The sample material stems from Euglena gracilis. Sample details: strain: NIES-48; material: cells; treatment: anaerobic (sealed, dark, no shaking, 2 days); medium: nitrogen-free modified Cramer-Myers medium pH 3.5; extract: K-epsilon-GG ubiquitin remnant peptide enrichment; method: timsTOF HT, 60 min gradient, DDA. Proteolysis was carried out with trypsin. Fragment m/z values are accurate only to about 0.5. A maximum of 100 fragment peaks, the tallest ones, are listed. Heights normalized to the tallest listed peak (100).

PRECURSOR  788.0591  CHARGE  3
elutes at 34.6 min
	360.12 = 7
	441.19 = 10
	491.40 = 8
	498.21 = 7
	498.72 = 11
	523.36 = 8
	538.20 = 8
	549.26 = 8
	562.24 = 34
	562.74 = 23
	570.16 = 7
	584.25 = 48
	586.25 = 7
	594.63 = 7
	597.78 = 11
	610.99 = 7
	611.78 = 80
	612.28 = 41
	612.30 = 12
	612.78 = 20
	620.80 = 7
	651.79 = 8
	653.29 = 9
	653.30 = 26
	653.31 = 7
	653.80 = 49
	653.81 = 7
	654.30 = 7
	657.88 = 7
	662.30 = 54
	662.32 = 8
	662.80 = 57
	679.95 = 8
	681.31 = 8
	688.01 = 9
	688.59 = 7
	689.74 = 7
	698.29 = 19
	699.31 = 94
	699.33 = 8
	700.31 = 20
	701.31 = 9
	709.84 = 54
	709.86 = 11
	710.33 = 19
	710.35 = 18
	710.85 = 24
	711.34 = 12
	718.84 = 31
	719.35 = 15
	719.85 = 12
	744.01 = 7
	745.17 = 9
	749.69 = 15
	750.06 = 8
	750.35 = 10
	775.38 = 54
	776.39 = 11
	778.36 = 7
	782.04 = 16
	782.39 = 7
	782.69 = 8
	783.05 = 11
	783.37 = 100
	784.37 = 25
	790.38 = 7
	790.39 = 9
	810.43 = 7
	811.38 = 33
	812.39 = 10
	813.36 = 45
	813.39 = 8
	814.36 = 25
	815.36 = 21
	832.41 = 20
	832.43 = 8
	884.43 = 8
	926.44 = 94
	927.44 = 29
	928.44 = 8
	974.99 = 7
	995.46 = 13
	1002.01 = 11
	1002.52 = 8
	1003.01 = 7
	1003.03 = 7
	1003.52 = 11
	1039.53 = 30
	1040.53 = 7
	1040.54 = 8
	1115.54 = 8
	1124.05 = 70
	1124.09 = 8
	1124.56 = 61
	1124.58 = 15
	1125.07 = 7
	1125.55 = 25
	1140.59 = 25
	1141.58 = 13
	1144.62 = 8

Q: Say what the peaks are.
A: y3 = 360.12; y5 = 699.31; y6 = 813.36; y7 = 926.44; y8 = 1039.53; y9 = 1140.59; y13^2 = 790.39; b7 = 783.37; b9 = 995.46; b9^2 = 498.21; b10^2 = 562.24; b11^2 = 611.78; b12^2 = 662.80; b13^2 = 718.84; b14^2 = 775.38; b15^2 = 832.41; b17^2 = 1002.01; b19^2 = 1124.05; y5-H2O = 681.31; b13-H2O^2 = 709.84; b6-NH3 or b12-H2O^2 = 653.29; b7 isotope = 784.37; y7 isotope = 927.44; y8 isotope = 1040.53; y9 isotope = 1141.58

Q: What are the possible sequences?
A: M(ox)GPDRPIPDQVTIINPK(gg)DEP (almost certain)

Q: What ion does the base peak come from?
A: Peak at m/z 783.37, assigned b7: the first 7 residues (MGPDRPI), charge 1+.

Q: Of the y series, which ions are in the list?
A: y3, y5, y6, y7, y8, y9 and y13.

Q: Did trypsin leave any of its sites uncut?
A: Zero missed sites.

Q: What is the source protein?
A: 40S ribosomal protein S3 (A0A7L5NVN2), residues 200 to 219.